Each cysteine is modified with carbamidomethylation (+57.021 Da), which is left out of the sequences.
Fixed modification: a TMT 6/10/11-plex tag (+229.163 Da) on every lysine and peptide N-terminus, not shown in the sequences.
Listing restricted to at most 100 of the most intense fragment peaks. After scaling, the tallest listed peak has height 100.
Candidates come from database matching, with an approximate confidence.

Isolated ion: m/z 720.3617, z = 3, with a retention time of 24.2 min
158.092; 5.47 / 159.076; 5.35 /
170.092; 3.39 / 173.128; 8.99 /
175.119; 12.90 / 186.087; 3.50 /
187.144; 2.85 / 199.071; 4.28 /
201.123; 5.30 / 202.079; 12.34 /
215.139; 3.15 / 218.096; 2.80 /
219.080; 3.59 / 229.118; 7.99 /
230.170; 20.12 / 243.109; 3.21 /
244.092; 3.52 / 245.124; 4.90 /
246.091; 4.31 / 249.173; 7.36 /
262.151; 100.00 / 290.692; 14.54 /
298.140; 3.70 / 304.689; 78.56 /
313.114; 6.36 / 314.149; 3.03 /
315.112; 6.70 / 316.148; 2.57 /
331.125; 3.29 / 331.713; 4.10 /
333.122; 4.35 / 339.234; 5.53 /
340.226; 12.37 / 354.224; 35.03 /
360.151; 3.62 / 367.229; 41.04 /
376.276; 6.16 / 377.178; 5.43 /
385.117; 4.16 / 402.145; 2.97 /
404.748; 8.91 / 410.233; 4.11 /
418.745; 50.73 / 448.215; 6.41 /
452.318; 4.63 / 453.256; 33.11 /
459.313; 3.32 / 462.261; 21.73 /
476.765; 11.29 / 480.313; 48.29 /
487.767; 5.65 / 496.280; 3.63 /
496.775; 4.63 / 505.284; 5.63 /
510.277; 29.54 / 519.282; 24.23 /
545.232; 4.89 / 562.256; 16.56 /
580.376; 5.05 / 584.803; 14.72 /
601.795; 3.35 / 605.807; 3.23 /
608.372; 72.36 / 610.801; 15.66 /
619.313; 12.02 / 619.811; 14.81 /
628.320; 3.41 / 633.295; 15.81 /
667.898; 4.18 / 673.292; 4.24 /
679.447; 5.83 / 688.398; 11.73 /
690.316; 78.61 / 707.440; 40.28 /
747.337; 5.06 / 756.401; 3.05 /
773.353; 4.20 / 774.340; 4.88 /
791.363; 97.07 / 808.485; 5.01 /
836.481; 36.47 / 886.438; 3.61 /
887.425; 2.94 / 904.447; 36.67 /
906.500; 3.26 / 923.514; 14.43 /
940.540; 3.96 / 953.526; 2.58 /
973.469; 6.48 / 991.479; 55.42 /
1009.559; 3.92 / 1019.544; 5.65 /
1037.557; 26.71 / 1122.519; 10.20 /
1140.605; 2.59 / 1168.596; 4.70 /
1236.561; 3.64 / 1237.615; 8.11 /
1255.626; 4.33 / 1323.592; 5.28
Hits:
* HIQVESNMSLTGANADSR | high
Calculated mass: 2158.0640 Da
Error: -0.3 ppm
Explained intensity: 88%
Backbone bonds with an ion: 17 of 17
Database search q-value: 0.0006
Observed mass: 2158.063 Da
Order taken from the database: none
Explained peaks:
m/z 175.119: y1
m/z 262.151: y2
m/z 377.178: y3
m/z 448.215: y4
m/z 562.256: y5
m/z 633.295: y6
m/z 690.316: y7
m/z 791.363: y8
m/z 904.447: y9
m/z 991.479: y10
m/z 1122.519: y11
m/z 1236.561: y12
m/z 1323.592: y13
m/z 367.229: b1
m/z 480.313: b2
m/z 608.372: b3
m/z 304.689: b3++
m/z 707.440: b4
m/z 354.224: b4++
m/z 836.481: b5
m/z 418.745: b5++
m/z 923.514: b6
m/z 462.261: b6++
m/z 1037.557: b7
m/z 519.282: b7++
m/z 1168.596: b8
m/z 584.803: b8++
m/z 1255.626: b9
m/z 628.320: b9++
m/z 158.092: y1-NH3
m/z 245.124: y2-NH3
m/z 360.151: y3-NH3
m/z 545.232: y5-NH3
m/z 673.292: y7-NH3
m/z 773.353: y8-H2O
m/z 774.340: y8-NH3
m/z 886.438: y9-H2O
m/z 887.425: y9-NH3
m/z 973.469: y10-H2O
m/z 410.233: b5-NH3++
m/z 453.256: b6-H2O++
m/z 1019.544: b7-H2O
m/z 510.277: b7-H2O++
m/z 1237.615: b9-H2O
m/z 619.313: b9-H2O++
m/z 619.811: b9-NH3++
m/z 339.234: a1
m/z 452.318: a2
m/z 580.376: a3
m/z 679.447: a4
m/z 808.485: a5
m/z 1009.559: a7
m/z 1140.605: a8
m/z 159.076: TG internal
m/z 173.128: SL-CO internal
m/z 186.087: AN internal
m/z 187.144: LT-CO internal
m/z 201.123: SL internal
m/z 215.139: LT internal
m/z 218.096: NM-CO internal
m/z 219.080: MS internal
m/z 229.118: VE internal
m/z 243.109: GAN internal
m/z 246.091: NM internal
m/z 298.140: VES-H2O internal
m/z 313.114: ESN-H2O internal
m/z 315.112: SNM-H2O internal
m/z 316.148: VES internal
m/z 331.125: ESN internal
m/z 333.122: SNM internal
m/z 230.170: whole tag

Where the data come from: The sample comes from Chryseobacterium sp. P567. Sample details: strain: WX1; material: cells; time: 24 h; medium: doxycycline degradation medium. Peptides were produced with trypsin as the protease. Fragment spectra were generated by HCD and measured on Orbitrap Exploris 480.